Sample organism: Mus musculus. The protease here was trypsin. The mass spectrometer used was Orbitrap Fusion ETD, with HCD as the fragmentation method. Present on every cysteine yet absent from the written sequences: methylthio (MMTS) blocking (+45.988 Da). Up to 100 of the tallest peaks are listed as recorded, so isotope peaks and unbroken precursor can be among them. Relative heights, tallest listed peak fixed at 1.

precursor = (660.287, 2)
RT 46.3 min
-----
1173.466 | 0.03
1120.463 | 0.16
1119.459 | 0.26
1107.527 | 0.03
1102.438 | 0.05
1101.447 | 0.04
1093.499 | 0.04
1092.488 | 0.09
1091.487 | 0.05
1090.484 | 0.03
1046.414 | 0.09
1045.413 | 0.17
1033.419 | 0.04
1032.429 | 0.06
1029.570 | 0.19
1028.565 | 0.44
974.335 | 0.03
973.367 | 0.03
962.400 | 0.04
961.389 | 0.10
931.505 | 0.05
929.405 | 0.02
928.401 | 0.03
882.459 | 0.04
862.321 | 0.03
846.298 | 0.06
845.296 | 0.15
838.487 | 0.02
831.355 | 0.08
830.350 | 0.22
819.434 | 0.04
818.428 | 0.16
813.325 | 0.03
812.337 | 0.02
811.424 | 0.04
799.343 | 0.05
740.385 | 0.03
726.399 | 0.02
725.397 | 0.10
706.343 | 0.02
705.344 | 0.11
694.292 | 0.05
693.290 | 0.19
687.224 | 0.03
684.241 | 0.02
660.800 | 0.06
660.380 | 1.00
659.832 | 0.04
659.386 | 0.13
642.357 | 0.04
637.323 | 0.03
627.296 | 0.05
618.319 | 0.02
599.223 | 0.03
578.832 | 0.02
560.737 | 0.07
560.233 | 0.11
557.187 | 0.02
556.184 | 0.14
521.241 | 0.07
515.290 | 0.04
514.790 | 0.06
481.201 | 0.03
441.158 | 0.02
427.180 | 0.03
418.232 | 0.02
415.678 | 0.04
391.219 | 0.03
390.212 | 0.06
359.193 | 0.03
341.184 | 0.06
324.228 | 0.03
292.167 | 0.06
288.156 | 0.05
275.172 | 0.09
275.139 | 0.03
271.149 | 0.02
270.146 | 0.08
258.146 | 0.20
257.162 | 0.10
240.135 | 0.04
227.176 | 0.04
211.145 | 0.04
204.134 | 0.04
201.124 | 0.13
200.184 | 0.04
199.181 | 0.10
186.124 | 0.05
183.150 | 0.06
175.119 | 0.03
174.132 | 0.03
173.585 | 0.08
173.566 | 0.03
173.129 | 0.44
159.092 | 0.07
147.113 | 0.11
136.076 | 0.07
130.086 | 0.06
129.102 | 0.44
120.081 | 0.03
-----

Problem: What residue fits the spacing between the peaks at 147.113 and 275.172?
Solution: Observed difference: 128.059. Matching residue: glutamine (Q). Residue mass: 128.059.

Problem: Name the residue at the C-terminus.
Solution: Lysine, i.e. K.

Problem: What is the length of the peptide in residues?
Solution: 12 residues.

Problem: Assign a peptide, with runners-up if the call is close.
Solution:
  TVSAMHGDMDQK (confident, 99%)

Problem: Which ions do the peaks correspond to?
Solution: 129.102 y1-H2O+, 130.086 y1-NH3+, 147.113 y1+, 173.129 a2+, 174.132 a2+ 13C, 201.124 b2+, 257.162 y2-H2O+, 258.146 y2-NH3+, 270.146 b3-H2O+, 271.149 b3-H2O+ 13C, 275.172 y2+, 288.156 b3+, 341.184 b4-H2O+, 359.193 b4+, 415.678 y7++, 427.180 internal SAMH, 441.158 internal MHGD, 481.201 y8++, 521.241 y4+, 560.233 y10++, 560.737 y10++ 13C, 627.296 b6+, 693.290 y6+, 694.292 y6+ 13C, 799.343 b8+, 812.337 y7-H2O+, 813.325 y7-NH3+, 830.350 y7+, 831.355 y7+ 13C, 961.389 y8+, 962.400 y8+ 13C, 1032.429 y9+, 1045.413 b10+, 1046.414 b10+ 13C, 1101.447 y10-H2O+, 1102.438 y10-NH3+, 1119.459 y10+, 1120.463 y10+ 13C, 1173.466 b11+

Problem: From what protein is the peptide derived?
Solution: Eukaryotic initiation factor 4A-I (Eif4a1, P60843), residues 298 to 309.

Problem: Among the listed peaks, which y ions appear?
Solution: y1, y2, y4, y6, y7, y8, y9 and y10.

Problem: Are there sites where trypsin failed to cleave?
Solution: The peptide contains none.

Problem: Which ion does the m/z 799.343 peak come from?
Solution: That's b8+ at m/z 799.343, in other words the first 8 residues (TVSAMHGD), charge 1+.